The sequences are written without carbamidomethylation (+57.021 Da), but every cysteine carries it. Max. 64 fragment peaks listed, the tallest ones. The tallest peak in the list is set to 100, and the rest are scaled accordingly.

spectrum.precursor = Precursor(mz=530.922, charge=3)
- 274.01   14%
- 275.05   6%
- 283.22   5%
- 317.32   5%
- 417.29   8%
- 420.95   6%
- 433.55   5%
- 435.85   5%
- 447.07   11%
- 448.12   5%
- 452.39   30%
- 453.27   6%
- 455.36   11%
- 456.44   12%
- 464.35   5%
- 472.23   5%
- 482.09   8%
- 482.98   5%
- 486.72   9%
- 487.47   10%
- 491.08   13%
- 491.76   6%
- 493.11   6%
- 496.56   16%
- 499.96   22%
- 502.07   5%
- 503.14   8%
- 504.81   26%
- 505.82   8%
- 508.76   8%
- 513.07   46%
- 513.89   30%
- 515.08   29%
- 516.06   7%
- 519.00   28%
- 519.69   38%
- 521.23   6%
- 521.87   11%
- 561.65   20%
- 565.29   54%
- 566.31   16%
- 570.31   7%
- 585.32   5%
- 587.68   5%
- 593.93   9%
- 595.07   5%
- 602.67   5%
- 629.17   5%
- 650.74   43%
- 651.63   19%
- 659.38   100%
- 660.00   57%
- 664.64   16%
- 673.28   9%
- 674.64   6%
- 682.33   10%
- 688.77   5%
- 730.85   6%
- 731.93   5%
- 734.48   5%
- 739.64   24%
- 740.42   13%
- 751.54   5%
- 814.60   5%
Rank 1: LCNSNHNSVLYNR (99%)
Molecular formula: C65H103N23O22S | Explained intensity: 34% | Bonds covered: 6 of 12 | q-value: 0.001 | Protein: Eukaryotic translation initiation factor 3 subunit 8, putative (Tb10.6k15.2220, Q38AD5) | Measured neutral mass: 1589.744 Da
Fragment matches:
274.01	b2
420.95	b7^2+
452.39	y3
453.27	y3 M+1
455.36	b8-H2O^2+
464.35	b8^2+
504.81	b9-H2O^2+
565.29	y4
566.31	y4 M+1
570.31	b10^2+
659.38	y11^2+
664.64	y5
739.64	y12^2+
751.54	y6

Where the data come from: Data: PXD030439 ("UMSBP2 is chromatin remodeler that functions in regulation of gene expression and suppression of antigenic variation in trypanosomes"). The origin of the sample is Trypanosoma brucei. Experimental condition: material: cell lysate; treatment: affinity pull-down with TbUMSBP2 bait; extract: high-salt eluate, SDS-PAGE gel band, tryptic digest. Peptides were produced with trypsin as the protease. The spectra come from LTQ Orbitrap, and fragmentation was by CID. Fragment tolerance: 0.5 m/z.